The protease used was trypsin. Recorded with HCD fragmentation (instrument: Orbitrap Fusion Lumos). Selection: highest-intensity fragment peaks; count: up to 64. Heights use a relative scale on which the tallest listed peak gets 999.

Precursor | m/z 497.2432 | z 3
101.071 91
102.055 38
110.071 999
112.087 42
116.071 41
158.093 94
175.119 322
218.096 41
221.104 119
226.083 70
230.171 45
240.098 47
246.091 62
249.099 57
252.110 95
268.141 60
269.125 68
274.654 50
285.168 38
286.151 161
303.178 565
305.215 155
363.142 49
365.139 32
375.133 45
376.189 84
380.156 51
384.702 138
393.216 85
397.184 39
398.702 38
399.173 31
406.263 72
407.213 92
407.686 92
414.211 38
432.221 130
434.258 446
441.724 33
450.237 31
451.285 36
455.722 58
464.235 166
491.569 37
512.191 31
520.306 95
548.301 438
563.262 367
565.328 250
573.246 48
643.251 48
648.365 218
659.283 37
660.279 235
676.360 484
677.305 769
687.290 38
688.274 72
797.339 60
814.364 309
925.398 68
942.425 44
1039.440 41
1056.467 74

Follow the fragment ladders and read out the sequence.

At charge 3+, a precursor m/z of 497.2432 gives a neutral mass of 1488.708 Da.

y series (read from the C-terminus; start 19.018, water plus a proton):
y1 175.119: +156.101 = R
y2 303.178: +128.059 = Q
y3 432.221: +129.043 = E
y4 563.262: +131.041 = M
y5 677.305: +114.043 = N
y6 814.364: +137.059 = H
y7 942.425: +128.061 = Q
y8 1056.467: +114.042 = N
Step from the final y ion to the whole peptide (MH+): 433.25 = E with the terminal +304.21

Take a proton (1.007) as the start and read the b series from the N-terminus:
b1 434.258: +433.251 = E with the terminal +304.21
b2 548.301: +114.043 = N
b3 676.360: +128.059 = Q

Peptide: [TMTpro]-ENQHNMEQR | calculated mass: 1488.706 Da.

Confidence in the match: very high
Fragment annotation: 101.071: immonium Q; 102.055: immonium E; 110.071: immonium H; 112.087: immonium R-NH3; 158.093: y1-NH3; 175.119: y1; 218.096: NM-CO internal; 246.091: NM internal; 252.110: HN internal; 285.168: y2-H2O; 286.151: y2-NH3; 303.178: y2; 305.215: intact tag; 375.133: NME internal; 398.702: b4-NH3^2; 399.173: y6-NH3^2; 406.263: a1; 407.213: b4^2; 407.686: y6^2; 414.211: y3-H2O; 432.221: y3; 434.258: b1; 455.722: b5-NH3^2; 464.235: b5^2; 491.569: prec-NH3^3; 512.191: HNME internal; 520.306: a2; 548.301: b2; 563.262: y4; 648.365: a3; 660.279: y5-NH3; 676.360: b3; 677.305: y5; 797.339: y6-NH3; 814.364: y6; 925.398: y7-NH3; 942.425: y7; 1039.440: y8-NH3; 1056.467: y8